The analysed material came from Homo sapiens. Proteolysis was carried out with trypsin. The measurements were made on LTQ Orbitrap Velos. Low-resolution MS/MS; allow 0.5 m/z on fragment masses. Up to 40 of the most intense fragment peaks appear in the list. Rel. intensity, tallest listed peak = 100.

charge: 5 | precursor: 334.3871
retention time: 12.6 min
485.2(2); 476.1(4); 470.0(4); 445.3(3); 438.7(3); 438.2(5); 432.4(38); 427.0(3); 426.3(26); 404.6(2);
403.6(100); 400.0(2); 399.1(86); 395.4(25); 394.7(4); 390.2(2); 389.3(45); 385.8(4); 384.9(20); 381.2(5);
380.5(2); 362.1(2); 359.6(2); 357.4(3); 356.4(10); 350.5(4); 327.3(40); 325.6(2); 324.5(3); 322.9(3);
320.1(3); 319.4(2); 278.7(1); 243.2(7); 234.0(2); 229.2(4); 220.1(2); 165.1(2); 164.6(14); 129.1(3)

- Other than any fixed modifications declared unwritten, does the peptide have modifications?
  No, none to report.

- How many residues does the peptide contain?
  Length: 15 residues.

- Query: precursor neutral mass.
  The neutral mass is 1666.899 Da, from (m/z − 1.00728) × 5.

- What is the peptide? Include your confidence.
  * GGKIEVQLKNEHTSK	almost certain, 99%

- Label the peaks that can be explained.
  395.4 y10^3+; 485.2 b5